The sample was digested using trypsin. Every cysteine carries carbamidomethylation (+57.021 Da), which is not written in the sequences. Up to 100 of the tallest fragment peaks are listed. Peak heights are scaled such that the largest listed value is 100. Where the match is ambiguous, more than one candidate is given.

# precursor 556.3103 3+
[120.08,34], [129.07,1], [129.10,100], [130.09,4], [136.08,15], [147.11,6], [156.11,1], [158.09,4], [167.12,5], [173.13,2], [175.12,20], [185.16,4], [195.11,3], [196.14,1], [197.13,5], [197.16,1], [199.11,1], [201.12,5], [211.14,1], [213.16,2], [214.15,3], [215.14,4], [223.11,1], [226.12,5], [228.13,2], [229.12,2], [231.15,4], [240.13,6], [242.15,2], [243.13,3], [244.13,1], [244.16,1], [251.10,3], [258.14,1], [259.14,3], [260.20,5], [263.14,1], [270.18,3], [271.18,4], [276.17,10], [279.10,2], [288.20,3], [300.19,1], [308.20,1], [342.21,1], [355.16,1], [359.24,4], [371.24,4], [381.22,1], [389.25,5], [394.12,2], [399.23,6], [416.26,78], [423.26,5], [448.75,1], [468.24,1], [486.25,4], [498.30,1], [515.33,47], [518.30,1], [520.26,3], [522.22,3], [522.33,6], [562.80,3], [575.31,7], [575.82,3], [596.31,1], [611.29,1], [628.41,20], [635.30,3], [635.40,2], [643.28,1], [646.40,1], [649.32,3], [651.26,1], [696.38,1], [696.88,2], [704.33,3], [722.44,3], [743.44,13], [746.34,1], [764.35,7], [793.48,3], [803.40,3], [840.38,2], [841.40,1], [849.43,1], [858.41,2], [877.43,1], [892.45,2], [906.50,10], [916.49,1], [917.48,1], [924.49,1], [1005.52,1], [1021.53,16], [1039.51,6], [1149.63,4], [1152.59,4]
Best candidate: FKLEKDYDLVGALR, probability 0.98
Chemical formula: C77H123N19O22 | Calculated monoisotopic mass: 1665.9090 Da | Stretches of unproven order: F1-K2
Peak labels:
175.12 y1+
288.20 y2+
359.24 y3+
416.26 y4+
515.33 y5+
628.41 y6+
743.44 y7+
906.50 y8+
1021.53 y9+
1149.63 y10+
575.31 y10++
696.38 y12++
276.17 b2+
389.25 b3+
518.30 b4+
646.40 b5+
1039.51 b8+
520.26 b8++
1152.59 b9+
158.09 y1-NH3+
271.18 y2-NH3+
342.21 y3-NH3+
399.23 y4-NH3+
498.30 y5-NH3+
259.14 b2-NH3+
129.07 internal GA
185.16 internal LV-CO
201.12 internal DL-CO
213.16 internal LV
215.14 internal LE-CO
228.13 internal VGA
229.12 internal DL
240.13 internal EK-H2O
242.15 internal GAL
243.13 internal LE
244.13 internal KD
251.10 internal DY-CO
258.14 internal EK
270.18 internal LVG
279.10 internal DY
394.12 internal DYD
486.25 internal LEKD
522.22 internal KDYD
120.08 Imm-F
136.08 Imm-Y